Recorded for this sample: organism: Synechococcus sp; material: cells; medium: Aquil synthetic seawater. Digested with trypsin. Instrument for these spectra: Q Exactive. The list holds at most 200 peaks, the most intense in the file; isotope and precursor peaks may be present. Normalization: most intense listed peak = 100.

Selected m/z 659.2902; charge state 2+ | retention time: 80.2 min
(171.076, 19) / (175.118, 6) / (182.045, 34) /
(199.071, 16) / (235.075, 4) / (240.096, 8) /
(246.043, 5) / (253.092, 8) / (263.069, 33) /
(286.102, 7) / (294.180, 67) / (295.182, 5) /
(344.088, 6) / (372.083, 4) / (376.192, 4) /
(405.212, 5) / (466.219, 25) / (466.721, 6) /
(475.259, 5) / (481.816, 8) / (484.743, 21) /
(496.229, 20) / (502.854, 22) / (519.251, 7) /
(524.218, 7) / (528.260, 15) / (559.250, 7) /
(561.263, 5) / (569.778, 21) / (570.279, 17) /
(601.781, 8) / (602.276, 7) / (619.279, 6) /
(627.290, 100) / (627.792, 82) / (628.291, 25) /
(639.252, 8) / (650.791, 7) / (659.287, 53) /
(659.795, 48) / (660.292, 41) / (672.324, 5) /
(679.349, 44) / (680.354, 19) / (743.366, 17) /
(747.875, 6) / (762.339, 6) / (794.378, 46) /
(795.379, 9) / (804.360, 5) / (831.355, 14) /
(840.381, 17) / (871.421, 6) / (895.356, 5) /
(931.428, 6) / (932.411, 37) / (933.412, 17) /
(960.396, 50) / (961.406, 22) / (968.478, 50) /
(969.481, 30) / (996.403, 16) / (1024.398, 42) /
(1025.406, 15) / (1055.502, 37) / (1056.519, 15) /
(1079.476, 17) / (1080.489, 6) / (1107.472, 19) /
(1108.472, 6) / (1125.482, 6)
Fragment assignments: [(294.180, "y2+ +FK"), (559.250, "y4+ +NE[Cation:Na]"), (672.324, "y5+ +L"), (743.366, "y6+ +A"), (871.421, "y7+ +Q"), (968.478, "y8+ +P"), (484.743, "y8++"), (1055.502, "y9+ +S"), (528.260, "y9++"), (601.781, "y10++ +M[Oxidation]"), (263.069, "b2+ +DM[Oxidation]"), (1024.398, "b9+"), (519.251, "y9-H2O++"), (569.778, "y10-CH4SO++"), (199.071, "b2-CH4SO+"), (286.102, "b3-CH4SO+"), (960.396, "b9-CH4SO+"), (1107.472, "b10-CH4SO+"), (235.075, "a2+"), (996.403, "a9+"), (627.290, "precursor-CH4SO++"), (659.287, "precursor++"), (295.182, "y2+ isotope"), (570.279, "y10-CH4SO++ isotope"), (627.792, "precursor-CH4SO++ isotope"), (628.291, "precursor-CH4SO++ 2nd isotope"), (659.795, "precursor++ isotope"), (660.292, "precursor++ 2nd isotope"), (961.406, "b9-CH4SO+ isotope"), (969.481, "y8+ isotope"), (1025.406, "b9+ isotope"), (1108.472, "b10-CH4SO+ isotope")]
Call: DM[Oxidation]SPQALNEFK + a sodium ion in place of a proton (+21.982 Da) (site open) (90%)